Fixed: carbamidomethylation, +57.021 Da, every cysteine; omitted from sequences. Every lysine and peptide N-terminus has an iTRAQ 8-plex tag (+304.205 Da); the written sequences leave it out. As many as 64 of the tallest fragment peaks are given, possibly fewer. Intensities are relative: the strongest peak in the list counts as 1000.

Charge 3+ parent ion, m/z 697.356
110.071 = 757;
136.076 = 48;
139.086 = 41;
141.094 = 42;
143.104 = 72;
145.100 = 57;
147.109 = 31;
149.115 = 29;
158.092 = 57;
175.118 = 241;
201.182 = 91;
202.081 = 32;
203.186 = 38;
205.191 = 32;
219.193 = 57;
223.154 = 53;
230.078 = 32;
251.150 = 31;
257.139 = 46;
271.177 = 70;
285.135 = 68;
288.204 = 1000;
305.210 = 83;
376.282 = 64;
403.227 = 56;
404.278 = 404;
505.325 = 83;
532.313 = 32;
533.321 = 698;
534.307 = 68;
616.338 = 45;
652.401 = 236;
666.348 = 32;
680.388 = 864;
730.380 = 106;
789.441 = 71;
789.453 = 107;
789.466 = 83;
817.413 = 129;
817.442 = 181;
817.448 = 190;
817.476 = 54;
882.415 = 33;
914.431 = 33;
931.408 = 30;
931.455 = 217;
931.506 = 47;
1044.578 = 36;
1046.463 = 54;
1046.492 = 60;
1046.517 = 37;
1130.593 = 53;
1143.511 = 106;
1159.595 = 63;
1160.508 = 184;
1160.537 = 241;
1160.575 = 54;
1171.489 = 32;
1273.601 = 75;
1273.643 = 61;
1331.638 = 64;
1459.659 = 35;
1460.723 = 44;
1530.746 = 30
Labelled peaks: {"175.12": "y1", "288.20": "y2", "403.23": "y3", "616.34": "y5", "730.38": "y6", "817.41": "y7", "931.46": "y8", "1273.60": "y11", "404.28": "b1", "533.32": "b2", "680.39": "b3", "817.45": "b4", "1044.58": "b6", "1159.60": "b7", "1273.64": "b8", "158.09": "y1-NH3", "271.18": "y2-NH3", "914.43": "y8-NH3", "376.28": "a1", "505.33": "a2", "789.45": "a4", "202.08": "internal NS", "223.15": "internal HI-CO", "230.08": "internal ND", "251.15": "internal HI", "257.14": "internal FH-CO", "285.14": "internal FH", "110.07": "imm. H", "305.21": "tag ion"}
Possible peptides:
1. VEFHINDNSNNVDLR - 99%
Modifications: only the fixed ones; Theoretical neutral mass: 2089.0495 Da; Intensity explained: 70%; Bond coverage: 12 of 14; Protein: VWFA domain-containing protein (COL6A6, A0ABI7ZNB0); Position in protein: 488-502; Organism: Felis catus; Neutral mass: 2089.046 Da

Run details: The sample under study is from Felis catus. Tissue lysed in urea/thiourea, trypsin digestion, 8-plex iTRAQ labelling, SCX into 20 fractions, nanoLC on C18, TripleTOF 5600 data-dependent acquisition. Experimental condition: time: 7 days post-infection. Cleavage enzyme: trypsin. Analysis was carried out on TripleTOF 5600.